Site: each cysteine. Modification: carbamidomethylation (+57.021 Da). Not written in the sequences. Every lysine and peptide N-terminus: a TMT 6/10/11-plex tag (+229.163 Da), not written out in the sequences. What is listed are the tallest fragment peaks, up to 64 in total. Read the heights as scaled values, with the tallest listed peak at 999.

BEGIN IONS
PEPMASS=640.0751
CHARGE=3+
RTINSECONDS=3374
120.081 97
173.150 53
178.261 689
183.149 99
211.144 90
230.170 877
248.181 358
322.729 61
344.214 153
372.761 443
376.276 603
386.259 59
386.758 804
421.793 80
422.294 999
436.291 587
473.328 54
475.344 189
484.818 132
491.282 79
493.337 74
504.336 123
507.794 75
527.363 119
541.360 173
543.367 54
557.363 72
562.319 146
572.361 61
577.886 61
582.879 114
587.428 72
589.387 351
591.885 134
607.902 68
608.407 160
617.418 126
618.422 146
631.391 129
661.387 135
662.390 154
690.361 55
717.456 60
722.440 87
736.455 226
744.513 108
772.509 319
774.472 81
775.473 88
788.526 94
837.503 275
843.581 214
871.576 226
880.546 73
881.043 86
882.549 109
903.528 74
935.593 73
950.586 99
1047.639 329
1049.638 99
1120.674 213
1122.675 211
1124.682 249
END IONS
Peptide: KGQVPLTFNVK, 99%
Elemental formula: C81[13C]12H155N18[15N]3O21 | Monoisotopic mass: 1917.2020 Da | Intensity explained: 51% | Bond coverage: 10 of 10 | Precursor neutral mass: 1917.203 Da
Peak labels: {"376.276": "y1", "475.344": "y2", "589.387": "y3", "736.455": "y4", "837.503": "y5", "950.586": "y6", "1047.639": "y7", "587.428": "b1", "322.729": "b2^2", "772.509": "b3", "386.758": "b3^2", "871.576": "b4", "436.291": "b4^2", "484.818": "b5^2", "541.360": "b6^2", "591.885": "b7^2", "722.440": "b9^2", "572.361": "y3-NH3", "582.879": "b7-H2O^2", "744.513": "a3", "843.581": "a4", "183.149": "PL-CO internal", "211.144": "PL internal", "120.081": "imm. F", "230.170": "tag ion"}
Probably co-isolated: NFAVLQK (2+), giving b2 491.282, y2 504.336, b3 562.319, y3 617.418, b4 661.387, b5 774.472

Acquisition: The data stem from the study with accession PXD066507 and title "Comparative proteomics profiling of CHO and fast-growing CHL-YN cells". The sample was sourced from Cricetulus griseus. Sample details: tmt channels: CHO-K1-IgG cells, CHL-YN-IgG cells, lung tissue (triplicates); fraction: 23. Protease: trypsin. The mass spectrometer used was Orbitrap Fusion Lumos, with HCD as the fragmentation method.